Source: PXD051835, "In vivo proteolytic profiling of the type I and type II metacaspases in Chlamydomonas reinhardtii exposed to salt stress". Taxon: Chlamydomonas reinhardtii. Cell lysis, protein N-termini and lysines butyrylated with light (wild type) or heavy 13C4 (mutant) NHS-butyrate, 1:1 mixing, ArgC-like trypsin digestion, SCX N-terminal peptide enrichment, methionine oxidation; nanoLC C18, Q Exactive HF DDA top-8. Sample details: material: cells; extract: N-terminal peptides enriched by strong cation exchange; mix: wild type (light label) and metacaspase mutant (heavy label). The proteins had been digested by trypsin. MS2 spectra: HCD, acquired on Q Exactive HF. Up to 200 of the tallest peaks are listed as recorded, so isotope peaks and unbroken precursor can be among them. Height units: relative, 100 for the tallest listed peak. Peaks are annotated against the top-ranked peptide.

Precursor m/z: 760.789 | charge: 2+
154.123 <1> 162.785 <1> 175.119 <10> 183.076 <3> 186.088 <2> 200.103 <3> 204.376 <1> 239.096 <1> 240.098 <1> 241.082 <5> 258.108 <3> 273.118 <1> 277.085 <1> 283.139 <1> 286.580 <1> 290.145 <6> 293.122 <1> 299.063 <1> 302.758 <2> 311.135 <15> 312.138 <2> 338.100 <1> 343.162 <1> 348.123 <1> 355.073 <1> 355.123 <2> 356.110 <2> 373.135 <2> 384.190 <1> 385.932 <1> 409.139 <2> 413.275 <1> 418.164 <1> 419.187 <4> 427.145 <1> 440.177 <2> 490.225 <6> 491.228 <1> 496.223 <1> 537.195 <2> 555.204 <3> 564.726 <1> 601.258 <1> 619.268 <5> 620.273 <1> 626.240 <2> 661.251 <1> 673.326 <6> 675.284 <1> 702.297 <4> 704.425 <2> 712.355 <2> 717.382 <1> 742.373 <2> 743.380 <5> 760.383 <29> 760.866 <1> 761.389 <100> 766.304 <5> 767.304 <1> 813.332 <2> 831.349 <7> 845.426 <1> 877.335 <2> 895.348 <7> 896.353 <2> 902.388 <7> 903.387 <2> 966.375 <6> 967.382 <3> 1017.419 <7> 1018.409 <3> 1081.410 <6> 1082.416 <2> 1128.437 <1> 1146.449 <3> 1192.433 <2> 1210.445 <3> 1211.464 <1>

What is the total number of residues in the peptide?
13 residues in total.

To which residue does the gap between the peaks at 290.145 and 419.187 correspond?
With a residue mass of 129.043, glutamate (E) matches the gap of 129.042.

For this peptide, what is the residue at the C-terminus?
It is arginine (R).

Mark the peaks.
175.12 y1, 290.15 y2, 419.19 y3, 490.23 y4, 619.27 y5, 766.30 y6, 895.35 y7, 966.38 y8, 1081.41 y9, 1210.45 y10, 183.08 b2, 311.14 b3, 440.18 b4, 555.20 b5, 626.24 b6, 273.12 y2-17, 601.26 y5-18, 831.35 y7-64, 877.34 y7-18, 902.39 y8-64, 1146.45 y10-64, 1192.43 y10-18, 661.25 y11-17^2, 293.12 b3-18, 537.20 b5-18, 283.14 a3, 200.10 AQ internal, 240.10 QE-18 internal, 258.11 QE internal, 277.09 EM(ox) internal, 348.12 AEM(ox) internal, 355.12 QED-18 internal, 373.14 QED internal, 312.14 b3+i, 491.23 y4+i, 620.27 y5+i, 767.30 y6+i, 896.35 y7+i, 903.39 y8-64+i, 967.38 y8+i, 1082.42 y9+i

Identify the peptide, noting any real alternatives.
(pyro)-QAQEDAEM(ox)EAEDR (prob. 99%)

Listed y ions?
y1, y2, y3, y4, y5, y6, y7, y8, y9 and y10.

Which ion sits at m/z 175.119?
Ion: y1. m/z: 175.119. Corresponds to the last residue (R), charge 1+.